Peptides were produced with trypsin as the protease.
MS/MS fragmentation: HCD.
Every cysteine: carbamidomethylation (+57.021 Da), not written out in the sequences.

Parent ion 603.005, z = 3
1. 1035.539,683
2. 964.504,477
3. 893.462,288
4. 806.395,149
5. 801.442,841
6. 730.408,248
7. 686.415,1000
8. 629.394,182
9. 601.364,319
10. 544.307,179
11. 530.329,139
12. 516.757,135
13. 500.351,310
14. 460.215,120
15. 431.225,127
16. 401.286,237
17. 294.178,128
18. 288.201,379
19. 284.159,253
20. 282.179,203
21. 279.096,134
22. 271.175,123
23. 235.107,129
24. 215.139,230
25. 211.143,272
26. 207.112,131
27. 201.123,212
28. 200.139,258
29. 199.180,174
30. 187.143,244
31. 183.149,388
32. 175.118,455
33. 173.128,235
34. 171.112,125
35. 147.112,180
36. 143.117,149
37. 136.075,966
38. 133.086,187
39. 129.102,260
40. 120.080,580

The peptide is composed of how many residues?
Peptide length = 16 residues.

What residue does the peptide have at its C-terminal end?
R (arginine).

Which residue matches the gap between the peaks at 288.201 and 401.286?
The observed gap, 113.085, agrees with the residue mass of leucine or isoleucine (L/I), 113.084.

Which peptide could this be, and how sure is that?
{"LTSIFPIAYDGEVLLR": "99%"}

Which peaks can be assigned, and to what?
120.080 [imm F], 136.075 [imm Y], 173.128 [internal SI-CO], 175.118 [y1], 183.149 [internal PI-CO], 187.143 [a2], 201.123 [internal SI], 207.112 [internal AY-CO], 211.143 [internal PI], 215.139 [b2], 235.107 [internal AY], 271.175 [y2-NH3], 279.096 [internal YD], 282.179 [internal PIA], 284.159 [b3-H2O], 288.201 [y2], 401.286 [y3], 500.351 [y4], 544.307 [b5-H2O], 629.394 [y5], 686.415 [y6], 801.442 [y7], 964.504 [y8], 1035.539 [y9]

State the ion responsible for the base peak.
That's y6 at m/z 686.415, in other words the last 6 residues (GEVLLR), charge 1+.

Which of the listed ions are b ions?
b2.

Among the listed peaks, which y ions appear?
y1, y2, y3, y4, y5, y6, y7, y8 and y9.